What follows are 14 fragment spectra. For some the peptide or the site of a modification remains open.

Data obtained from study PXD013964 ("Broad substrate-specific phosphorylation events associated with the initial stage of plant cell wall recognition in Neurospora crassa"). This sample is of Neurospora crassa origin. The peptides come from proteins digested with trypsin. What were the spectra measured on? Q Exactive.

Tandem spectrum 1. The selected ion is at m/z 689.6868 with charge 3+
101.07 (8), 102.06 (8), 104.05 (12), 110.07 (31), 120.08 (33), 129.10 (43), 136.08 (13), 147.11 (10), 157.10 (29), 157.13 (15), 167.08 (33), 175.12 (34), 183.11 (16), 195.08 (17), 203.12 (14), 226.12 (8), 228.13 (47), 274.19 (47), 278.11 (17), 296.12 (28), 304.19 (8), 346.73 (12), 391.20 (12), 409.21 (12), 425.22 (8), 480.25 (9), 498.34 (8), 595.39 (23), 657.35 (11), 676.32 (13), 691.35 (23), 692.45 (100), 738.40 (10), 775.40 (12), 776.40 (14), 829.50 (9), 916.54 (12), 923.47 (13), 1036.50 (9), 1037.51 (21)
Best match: IS[Phospho]PTLAQQTMSHPPPLLR (highly likely)
Elemental formula: C88H148N25O28PS; Monoisotopic mass: 2066.0384 Da; Bonds covered: 7 of 17; Source protein: WD repeat protein (NCU06039, Q7S4E6); Protein positions: 445-462
Peak labels: [(175.12, "y1"), (498.34, "y4"), (595.39, "y5"), (692.45, "y6"), (346.73, "y6 2+"), (829.50, "y7"), (916.54, "y8"), (738.40, "y13 2+"), (183.11, "b2-H3PO4"), (101.07, "Imm-Q"), (104.05, "Imm-M"), (110.07, "Imm-H")]

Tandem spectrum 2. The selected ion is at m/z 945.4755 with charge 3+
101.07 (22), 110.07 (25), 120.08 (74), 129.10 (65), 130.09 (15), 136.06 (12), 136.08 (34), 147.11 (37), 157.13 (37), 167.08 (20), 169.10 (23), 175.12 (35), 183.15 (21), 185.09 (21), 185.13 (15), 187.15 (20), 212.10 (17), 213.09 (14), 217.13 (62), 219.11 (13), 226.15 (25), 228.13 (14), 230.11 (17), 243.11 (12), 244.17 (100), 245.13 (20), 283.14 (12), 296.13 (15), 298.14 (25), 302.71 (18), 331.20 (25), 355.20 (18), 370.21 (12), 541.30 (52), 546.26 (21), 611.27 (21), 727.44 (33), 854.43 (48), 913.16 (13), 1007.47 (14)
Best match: S[Phospho]ATKVLEQATVFAALNQQPSEPAEPK (about even); alternatively SAT[Phospho]KVLEQATVFAALNQQPSEPAEPK (less likely)
The peaks do not settle the modification site.
Peak labels (best match): [(147.11, "y1"), (244.17, "y2"), (541.30, "y5"), (854.43, "y8"), (129.10, "y1-H2O"), (130.09, "y1-NH3"), (226.15, "y2-H2O"), (355.20, "y3-H2O"), (370.21, "b4-H3PO4"), (546.26, "b10-H2O 2+"), (298.14, "internal-EPA"), (611.27, "internal-PSEPAE"), (101.07, "Imm-Q"), (120.08, "Imm-F")]

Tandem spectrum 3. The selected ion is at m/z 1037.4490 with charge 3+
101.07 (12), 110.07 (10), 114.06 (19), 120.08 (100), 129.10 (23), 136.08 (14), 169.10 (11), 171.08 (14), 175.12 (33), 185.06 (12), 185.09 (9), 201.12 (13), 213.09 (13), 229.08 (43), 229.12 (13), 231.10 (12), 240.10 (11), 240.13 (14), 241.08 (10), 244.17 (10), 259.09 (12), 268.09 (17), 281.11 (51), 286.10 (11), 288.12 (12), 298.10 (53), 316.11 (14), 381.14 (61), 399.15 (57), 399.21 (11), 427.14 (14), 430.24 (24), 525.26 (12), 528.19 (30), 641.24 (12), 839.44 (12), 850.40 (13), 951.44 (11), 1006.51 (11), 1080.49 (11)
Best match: [Acetyl]-ADSTEQSAAAQLLQQHLET[Phospho]ASNAGS[Phospho]SHR (less likely); alternatively [Acetyl]-ADSTEQSAAAQLLQQHLETAS[Phospho]NAGS[Phospho]SHR (less likely)
The peaks do not settle the modification site.
Peak labels (best match): [(175.12, "y1"), (399.21, "y3"), (114.06, "b1"), (229.08, "b2"), (316.11, "b3"), (525.26, "y5-H3PO4"), (298.10, "b3-H2O"), (399.15, "b4-H2O"), (528.19, "b5-H2O"), (288.12, "a3"), (101.07, "Imm-Q"), (110.07, "Imm-H")]

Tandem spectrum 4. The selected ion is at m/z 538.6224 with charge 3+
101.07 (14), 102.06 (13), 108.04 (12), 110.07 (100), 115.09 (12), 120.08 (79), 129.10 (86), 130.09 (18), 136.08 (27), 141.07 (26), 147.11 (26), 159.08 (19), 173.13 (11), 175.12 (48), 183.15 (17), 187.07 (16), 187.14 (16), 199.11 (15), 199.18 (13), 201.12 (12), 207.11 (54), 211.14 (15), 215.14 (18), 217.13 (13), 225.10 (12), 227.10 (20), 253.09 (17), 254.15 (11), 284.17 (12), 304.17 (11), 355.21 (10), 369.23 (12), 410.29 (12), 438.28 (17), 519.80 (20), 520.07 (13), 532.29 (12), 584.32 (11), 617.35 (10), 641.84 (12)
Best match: ADGTITPEIVYVAHK (highly likely)
Elemental formula: C73H116N18O23; Monoisotopic mass: 1612.8461 Da; Bonds covered: 5 of 14; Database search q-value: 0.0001; Source protein: Histidine biosynthesis trifunctional protein (his-3, P07685); Protein positions: 594-608
Peak labels: [(147.11, "y1"), (284.17, "y2"), (355.21, "y3"), (617.35, "y5"), (187.07, "b2"), (129.10, "y1-H2O"), (130.09, "y1-NH3"), (159.08, "a2"), (102.06, "Imm-E"), (110.07, "Imm-H"), (136.08, "Imm-Y")]

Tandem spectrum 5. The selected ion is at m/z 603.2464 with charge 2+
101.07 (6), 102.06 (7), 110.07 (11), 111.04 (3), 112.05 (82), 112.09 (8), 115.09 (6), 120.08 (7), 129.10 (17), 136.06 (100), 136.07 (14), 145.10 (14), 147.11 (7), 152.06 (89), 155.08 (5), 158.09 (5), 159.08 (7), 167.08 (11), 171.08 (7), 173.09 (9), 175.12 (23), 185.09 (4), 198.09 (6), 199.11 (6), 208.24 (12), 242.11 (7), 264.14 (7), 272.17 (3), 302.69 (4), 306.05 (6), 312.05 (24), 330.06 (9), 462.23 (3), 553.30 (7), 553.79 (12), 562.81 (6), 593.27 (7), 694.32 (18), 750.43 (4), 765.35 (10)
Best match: TAS[Phospho]TATMESAR (more likely than not); alternatively TAST[Phospho]ATMESAR (less likely)
The peaks do not settle the modification site.
Source protein: Polarized growth protein Boi2 (NCU06648, Q7S7I3); Protein positions: 543-553
Peak labels (best match): [(175.12, "y1"), (462.23, "y4"), (593.27, "y5"), (694.32, "y6"), (765.35, "y7"), (173.09, "b2"), (158.09, "y1-NH3"), (155.08, "b2-H2O"), (242.11, "b3-H3PO4"), (145.10, "a2"), (102.06, "Imm-E"), (112.09, "Imm-R-NH3")]

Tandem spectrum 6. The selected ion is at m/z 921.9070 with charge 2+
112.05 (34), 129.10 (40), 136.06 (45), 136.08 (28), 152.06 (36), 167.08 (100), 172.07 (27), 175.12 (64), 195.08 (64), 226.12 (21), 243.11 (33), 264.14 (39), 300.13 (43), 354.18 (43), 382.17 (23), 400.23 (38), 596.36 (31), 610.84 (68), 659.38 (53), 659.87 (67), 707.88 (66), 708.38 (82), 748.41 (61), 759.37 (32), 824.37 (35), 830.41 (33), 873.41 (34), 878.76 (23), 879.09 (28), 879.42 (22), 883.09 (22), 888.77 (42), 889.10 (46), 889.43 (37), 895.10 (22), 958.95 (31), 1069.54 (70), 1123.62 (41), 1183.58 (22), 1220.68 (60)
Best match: NGAGVYNPAAAGAAGS[Phospho]STAR (about even); alternatively NGAGVYNPAAAGAAGSS[Phospho]TAR (less likely); alternatively NGAGVYNPAAAGAAGSST[Phospho]AR (less likely)
The peaks do not settle the modification site.
Source protein: SNARE-dependent exocytosis protein (NCU09432, V5IKR4); Protein positions: 912-931
Peak labels (best match): [(175.12, "y1"), (172.07, "b2"), (243.11, "b3"), (300.13, "b4"), (759.37, "y9-H3PO4"), (830.41, "y10-H3PO4"), (1069.54, "y13-H3PO4"), (1183.58, "y14-H3PO4"), (382.17, "b5-NH3"), (354.18, "internal-NPAA"), (136.08, "Imm-Y")]

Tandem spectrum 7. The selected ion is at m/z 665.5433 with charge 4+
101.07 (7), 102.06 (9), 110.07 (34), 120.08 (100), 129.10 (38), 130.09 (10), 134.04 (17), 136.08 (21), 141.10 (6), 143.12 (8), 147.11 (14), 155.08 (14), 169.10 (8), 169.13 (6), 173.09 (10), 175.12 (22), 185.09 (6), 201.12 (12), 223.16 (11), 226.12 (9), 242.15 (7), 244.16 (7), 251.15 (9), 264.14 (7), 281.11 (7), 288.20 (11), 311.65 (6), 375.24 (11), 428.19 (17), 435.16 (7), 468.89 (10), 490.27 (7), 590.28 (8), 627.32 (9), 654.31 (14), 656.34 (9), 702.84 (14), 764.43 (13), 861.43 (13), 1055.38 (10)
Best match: SRDS[Phospho]PPYGDISPGASGSSPHHDISR (more likely than not); alternatively S[Phospho]RDSPPYGDISPGASGSSPHHDISR (less likely)
The peaks do not settle the modification site.
Source protein: Uncharacterized protein (NCU11236, A7UW48); Protein positions: 154-178
Peak labels (best match): [(175.12, "y1"), (375.24, "y3"), (490.27, "y4"), (627.32, "y5"), (861.43, "y7"), (590.28, "y11 2+"), (654.31, "y13 2+"), (702.84, "y14 2+"), (468.89, "y14 3+"), (1055.38, "b9"), (428.19, "b4-H3PO4"), (311.65, "b6-H3PO4 2+"), (226.12, "internal-PGA"), (110.07, "Imm-H"), (136.08, "Imm-Y")]

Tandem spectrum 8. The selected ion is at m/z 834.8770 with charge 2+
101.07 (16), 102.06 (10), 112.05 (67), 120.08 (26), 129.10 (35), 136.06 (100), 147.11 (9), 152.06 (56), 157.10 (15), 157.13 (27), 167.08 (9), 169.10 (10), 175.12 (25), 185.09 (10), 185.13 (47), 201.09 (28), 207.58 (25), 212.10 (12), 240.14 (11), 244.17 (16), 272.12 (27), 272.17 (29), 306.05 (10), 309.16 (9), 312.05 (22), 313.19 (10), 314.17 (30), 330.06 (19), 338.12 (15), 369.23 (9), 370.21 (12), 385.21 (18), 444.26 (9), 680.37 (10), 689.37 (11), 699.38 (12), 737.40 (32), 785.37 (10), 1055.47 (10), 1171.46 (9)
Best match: LAEALSANGNTDTS[Phospho]PK (more likely than not); alternatively LAEALS[Phospho]ANGNTDTSPK (less likely)
The peaks do not settle the modification site.
Source protein: Uncharacterized protein (NCU00332, Q7RZN2); Protein positions: 452-467
Peak labels (best match): [(147.11, "y1"), (244.17, "y2"), (1171.46, "y11"), (185.13, "b2"), (314.17, "b3"), (385.21, "b4"), (129.10, "y1-H2O"), (313.19, "y3-H3PO4"), (157.13, "a2"), (102.06, "Imm-E")]

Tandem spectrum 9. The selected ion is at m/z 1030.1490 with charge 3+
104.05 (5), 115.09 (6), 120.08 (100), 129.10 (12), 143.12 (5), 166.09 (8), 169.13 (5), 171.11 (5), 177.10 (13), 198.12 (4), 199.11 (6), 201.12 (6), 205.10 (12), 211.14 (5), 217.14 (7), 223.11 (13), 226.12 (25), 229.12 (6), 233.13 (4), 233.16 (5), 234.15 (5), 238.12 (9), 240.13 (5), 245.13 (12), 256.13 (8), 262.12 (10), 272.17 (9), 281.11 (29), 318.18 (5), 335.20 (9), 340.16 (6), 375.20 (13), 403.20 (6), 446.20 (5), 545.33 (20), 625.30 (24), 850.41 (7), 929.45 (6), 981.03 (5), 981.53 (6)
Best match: LMITAGPGQAS[Phospho]PAPYGQTNGFVPQPTGFGF (about even); alternatively LMITAGPGQASPAPYGQT[Phospho]NGFVPQPTGFGF (less likely); alternatively LMITAGPGQASPAPY[Phospho]GQTNGFVPQPTGFGF (less likely)
The peaks do not settle the modification site.
Peak labels (best match): [(166.09, "y1"), (223.11, "y2"), (625.30, "y6"), (850.41, "y8"), (245.13, "b2"), (205.10, "y2-H2O"), (217.14, "a2"), (226.12, "internal-AGP"), (238.12, "internal-PTG-H2O"), (256.13, "internal-PTG"), (262.12, "internal-GFG"), (340.16, "internal-GPGQ"), (403.20, "internal-PTGF"), (446.20, "internal-PYGQ"), (104.05, "Imm-M"), (120.08, "Imm-F")]

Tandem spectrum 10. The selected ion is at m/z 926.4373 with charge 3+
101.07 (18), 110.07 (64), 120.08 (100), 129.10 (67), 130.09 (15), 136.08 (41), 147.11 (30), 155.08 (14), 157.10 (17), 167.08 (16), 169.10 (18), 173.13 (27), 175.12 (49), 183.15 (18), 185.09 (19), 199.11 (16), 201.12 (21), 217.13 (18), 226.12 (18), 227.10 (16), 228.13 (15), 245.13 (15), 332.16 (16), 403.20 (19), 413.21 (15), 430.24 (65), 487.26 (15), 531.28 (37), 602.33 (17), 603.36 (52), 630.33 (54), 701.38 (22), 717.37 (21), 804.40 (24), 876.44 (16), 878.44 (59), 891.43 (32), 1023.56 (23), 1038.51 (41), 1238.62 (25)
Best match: SPFAQVPGTSS[Phospho]PFGVSIFSSWTPTGR (about even); alternatively SPFAQVPGTS[Phospho]SPFGVSIFSSWTPTGR (less likely); alternatively SPFAQVPGT[Phospho]SSPFGVSIFSSWTPTGR (less likely)
The peaks do not settle the modification site.
Source protein: RNA binding protein Jsn1 (NCU06199, Q7SBC4); Protein positions: 206-231
Peak labels (best match): [(175.12, "y1"), (430.24, "y4"), (717.37, "y6"), (804.40, "y7"), (891.43, "y8"), (1038.51, "y9"), (1238.62, "y11"), (185.09, "b2"), (332.16, "b3"), (403.20, "b4"), (630.33, "b6"), (413.21, "y4-NH3"), (167.08, "b2-H2O"), (157.10, "a2"), (602.33, "a6"), (155.08, "internal-PG"), (173.13, "internal-SI-CO"), (199.11, "internal-TP"), (201.12, "internal-SI"), (217.13, "internal-PF-CO"), (228.13, "internal-QV"), (245.13, "internal-PF"), (101.07, "Imm-Q"), (120.08, "Imm-F")]

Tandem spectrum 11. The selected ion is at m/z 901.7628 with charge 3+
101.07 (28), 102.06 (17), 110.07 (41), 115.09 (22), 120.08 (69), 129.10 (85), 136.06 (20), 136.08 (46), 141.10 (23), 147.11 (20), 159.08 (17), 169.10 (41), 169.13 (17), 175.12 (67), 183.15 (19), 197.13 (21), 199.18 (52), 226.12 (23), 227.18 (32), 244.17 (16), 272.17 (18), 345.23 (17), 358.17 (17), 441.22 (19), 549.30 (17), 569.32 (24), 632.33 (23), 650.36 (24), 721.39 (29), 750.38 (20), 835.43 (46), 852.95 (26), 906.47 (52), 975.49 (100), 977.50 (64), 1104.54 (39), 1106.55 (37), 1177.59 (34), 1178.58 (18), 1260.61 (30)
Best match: S[Phospho]GRASKPSTPATGTFAEAANATTTTAR (about even); alternatively SGRAS[Phospho]KPSTPATGTFAEAANATTTTAR (less likely); alternatively SGRASKPST[Phospho]PATGTFAEAANATTTTAR (less likely); alternatively SGRASKPS[Phospho]TPATGTFAEAANATTTTAR (less likely)
The peaks do not settle the modification site.
Source protein: Chromatin modification-related protein (NCU03461, Q7RWJ4); Protein positions: 574-600
Peak labels (best match): [(175.12, "y1"), (549.30, "y5"), (721.39, "y7"), (835.43, "y8"), (906.47, "y9"), (977.50, "y10"), (1106.55, "y11"), (1177.59, "y12"), (632.33, "y6-H2O"), (441.22, "b5-H3PO4"), (569.32, "b6-H3PO4"), (750.38, "b16-H3PO4 2+"), (102.06, "Imm-E"), (120.08, "Imm-F")]

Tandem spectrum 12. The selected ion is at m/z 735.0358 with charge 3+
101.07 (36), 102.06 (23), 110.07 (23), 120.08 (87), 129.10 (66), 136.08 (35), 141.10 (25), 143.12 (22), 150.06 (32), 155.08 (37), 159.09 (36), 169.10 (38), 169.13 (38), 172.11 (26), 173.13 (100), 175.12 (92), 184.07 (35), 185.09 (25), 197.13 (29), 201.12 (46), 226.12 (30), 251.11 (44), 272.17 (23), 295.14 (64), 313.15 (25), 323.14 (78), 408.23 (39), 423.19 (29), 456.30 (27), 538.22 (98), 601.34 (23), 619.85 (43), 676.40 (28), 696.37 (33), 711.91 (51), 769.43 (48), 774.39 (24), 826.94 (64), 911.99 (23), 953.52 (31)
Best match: QAT[Phospho]GLDDAISVATPVRPGQAR (highly likely)
Elemental formula: C89H152N29O34P; Monoisotopic mass: 2202.0794 Da; Bonds covered: 6 of 20; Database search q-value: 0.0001; Source protein: Uncharacterized protein (NCU01729, V5IN99); Protein positions: 577-597
Peak labels: [(175.12, "y1"), (619.85, "y12 2+"), (711.91, "y14 2+"), (769.43, "y15 2+"), (826.94, "y16 2+"), (911.99, "y18 2+"), (953.52, "y19-H3PO4 2+"), (101.07, "a1"), (172.11, "a2")]

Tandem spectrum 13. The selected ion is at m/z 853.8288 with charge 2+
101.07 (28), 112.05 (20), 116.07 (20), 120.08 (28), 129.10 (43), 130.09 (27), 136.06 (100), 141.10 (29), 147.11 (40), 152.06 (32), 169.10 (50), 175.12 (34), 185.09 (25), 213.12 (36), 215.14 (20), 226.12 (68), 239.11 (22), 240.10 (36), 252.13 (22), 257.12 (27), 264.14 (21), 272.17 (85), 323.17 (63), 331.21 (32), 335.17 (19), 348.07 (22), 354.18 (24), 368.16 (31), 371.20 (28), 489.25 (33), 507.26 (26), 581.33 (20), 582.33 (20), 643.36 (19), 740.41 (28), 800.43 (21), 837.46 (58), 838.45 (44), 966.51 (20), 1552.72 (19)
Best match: none found

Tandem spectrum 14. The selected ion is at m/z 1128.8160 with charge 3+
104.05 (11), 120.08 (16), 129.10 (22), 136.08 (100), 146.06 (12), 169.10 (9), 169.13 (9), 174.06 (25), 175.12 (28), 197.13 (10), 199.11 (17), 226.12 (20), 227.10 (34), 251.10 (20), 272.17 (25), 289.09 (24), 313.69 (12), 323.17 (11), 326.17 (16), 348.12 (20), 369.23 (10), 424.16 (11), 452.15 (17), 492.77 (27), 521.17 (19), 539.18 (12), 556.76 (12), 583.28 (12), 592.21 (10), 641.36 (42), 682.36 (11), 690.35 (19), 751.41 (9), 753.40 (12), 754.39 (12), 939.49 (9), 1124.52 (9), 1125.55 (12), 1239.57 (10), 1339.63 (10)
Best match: [Acetyl]-MDYSASINDTEHAAGSSPWGNS[Phospho]PSSSPRPTR (about even); alternatively [Acetyl]-MDYSASINDTEHAAGSSPWGNSPSSS[Phospho]PRPTR (less likely); alternatively [Acetyl]-MDYSASINDTEHAAGSS[Phospho]PWGNSPSSSPRPTR (less likely)
The peaks do not settle the modification site.
Peak labels (best match): [(175.12, "y1"), (313.69, "y5 2+"), (492.77, "y9 2+"), (174.06, "b1"), (289.09, "b2"), (452.15, "b3"), (539.18, "b4"), (1124.52, "y22-H3PO4 2+"), (521.17, "b4-H2O"), (592.21, "b5-H2O"), (146.06, "a1"), (424.16, "a3"), (199.11, "internal-PT"), (251.10, "internal-YS"), (104.05, "Imm-M"), (136.08, "Imm-Y")]